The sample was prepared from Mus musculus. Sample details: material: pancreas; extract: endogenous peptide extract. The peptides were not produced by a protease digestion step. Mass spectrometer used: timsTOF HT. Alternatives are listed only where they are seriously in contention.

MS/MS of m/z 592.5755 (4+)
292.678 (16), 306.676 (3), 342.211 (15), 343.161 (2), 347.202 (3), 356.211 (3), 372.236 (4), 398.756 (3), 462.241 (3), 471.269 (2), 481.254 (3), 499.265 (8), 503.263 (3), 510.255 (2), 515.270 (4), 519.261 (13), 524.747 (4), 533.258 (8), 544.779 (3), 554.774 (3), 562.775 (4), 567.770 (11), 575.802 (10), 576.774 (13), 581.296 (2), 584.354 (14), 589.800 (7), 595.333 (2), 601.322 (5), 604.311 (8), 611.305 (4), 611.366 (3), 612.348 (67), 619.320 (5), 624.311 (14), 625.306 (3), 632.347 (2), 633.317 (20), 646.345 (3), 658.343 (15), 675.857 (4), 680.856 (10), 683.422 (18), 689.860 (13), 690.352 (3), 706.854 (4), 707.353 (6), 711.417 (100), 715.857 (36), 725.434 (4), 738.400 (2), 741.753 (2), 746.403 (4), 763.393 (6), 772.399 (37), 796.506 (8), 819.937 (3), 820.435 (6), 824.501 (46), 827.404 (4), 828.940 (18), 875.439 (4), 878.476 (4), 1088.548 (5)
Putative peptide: SGPRTLVLLDNLNVRDTHSLF (confident)
Mods: none; Calculated mass: 2366.2706 Da; Matched intensity: 67%; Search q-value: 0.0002; From protein: Dolichyl-diphosphooligosaccharide--protein glycosyltransferase 48 kDa subunit (Ddost, O54734)
Assigned peaks: 306.68 b6++ | 343.16 internal LDN | 356.21 b7++ | 471.27 a5+ | 481.25 b5-H2O+ | 499.27 b5+ | 503.26 y4+ | 515.27 y13+++ | 544.78 y9++ | 584.35 a6+ | 601.32 y10++ | 604.31 y5+ | 612.35 b6+ | 658.34 y11++ | 683.42 a7+ | 706.85 y12-H2O++ | 707.35 y12-H2O++ iso1 | 711.42 b7+ | 715.86 y12++ | 741.75 y19+++ | 763.39 y13-H2O++ | 772.40 y13++ | 796.51 a8+ | 819.94 y14-H2O++ | 820.44 y14-NH3++ | 824.50 b8+ | 828.94 y14++ | 875.44 y7+ | 878.48 y15++ | 1088.55 y9+